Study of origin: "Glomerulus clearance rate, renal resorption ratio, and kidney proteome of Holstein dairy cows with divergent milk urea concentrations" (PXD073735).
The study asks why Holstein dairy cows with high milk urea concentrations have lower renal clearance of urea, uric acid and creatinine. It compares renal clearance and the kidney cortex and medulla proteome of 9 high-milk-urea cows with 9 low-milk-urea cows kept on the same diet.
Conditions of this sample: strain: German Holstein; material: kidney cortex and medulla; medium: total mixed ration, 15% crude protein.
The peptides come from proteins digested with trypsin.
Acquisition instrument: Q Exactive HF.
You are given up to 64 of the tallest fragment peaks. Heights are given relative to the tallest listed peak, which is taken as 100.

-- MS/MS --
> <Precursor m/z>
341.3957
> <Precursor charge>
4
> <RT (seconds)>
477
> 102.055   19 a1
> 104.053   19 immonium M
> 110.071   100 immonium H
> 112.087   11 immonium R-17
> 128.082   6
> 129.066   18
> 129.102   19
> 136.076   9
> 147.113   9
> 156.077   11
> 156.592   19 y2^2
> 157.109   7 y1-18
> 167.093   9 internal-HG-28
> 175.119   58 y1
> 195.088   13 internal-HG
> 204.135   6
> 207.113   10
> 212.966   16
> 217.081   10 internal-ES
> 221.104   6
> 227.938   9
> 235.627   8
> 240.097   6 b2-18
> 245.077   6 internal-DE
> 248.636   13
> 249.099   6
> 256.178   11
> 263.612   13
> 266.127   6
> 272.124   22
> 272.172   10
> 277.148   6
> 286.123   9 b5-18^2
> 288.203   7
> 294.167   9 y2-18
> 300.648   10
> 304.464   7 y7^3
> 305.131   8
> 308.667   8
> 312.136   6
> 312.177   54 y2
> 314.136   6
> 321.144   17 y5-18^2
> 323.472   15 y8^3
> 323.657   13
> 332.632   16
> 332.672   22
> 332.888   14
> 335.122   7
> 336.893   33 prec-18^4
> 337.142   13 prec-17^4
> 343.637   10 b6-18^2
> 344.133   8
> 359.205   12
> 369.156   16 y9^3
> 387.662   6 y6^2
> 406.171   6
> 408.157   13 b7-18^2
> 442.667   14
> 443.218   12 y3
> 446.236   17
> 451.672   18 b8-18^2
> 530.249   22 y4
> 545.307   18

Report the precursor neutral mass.
1361.554 Da. Working: subtract the proton mass 1.00728 from the m/z, then multiply by 4.

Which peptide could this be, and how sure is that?
1. EQHGHDESMHR (confidence 0.99)

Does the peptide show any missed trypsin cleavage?
Zero missed sites.